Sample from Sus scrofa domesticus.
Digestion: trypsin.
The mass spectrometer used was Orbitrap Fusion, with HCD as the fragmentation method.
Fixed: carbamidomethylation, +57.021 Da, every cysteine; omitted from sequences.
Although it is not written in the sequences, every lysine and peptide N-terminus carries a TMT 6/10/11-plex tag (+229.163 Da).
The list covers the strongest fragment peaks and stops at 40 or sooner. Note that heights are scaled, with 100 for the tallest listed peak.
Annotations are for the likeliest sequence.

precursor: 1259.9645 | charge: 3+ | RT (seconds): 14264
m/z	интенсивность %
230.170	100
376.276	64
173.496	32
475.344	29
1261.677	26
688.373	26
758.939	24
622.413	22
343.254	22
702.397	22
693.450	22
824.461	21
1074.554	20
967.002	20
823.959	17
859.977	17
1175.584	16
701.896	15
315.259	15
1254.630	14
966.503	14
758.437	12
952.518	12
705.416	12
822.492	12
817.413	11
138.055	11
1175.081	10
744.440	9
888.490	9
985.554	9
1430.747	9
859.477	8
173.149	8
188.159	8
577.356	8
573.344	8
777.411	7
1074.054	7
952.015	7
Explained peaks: y1 (376.276), y2 (475.344), y3 (622.413), y4 (693.450), y5 (822.492), y6 (985.554), b1 (343.254), b3 (573.344), b4 (688.373), b5 (817.413), b8(2+) (701.896), b9(2+) (758.437), b10(2+) (823.959), b11(2+) (859.477), b13(2+) (952.015), b15(2+) (1074.054), b17(2+) (1175.081), a1 (315.259), tag ion (230.170), b8(2+) iso1 (702.397), b10(2+) iso1 (824.461), b11(2+) iso1 (859.977), b13(2+) iso1 (952.518), b17(2+) iso1 (1175.584)
Matches:
1. LTEDEVEKLMAGQEDSN[Deamidated]GCINYEAFVK 95%
PTMs: deamidation on N17
Formula: C155[13C]12H264N35[15N]3O56S2
Precursor error: -0.4 ppm
Cleavages seen: 17 of 26
Measured neutral mass: 3776.872 Da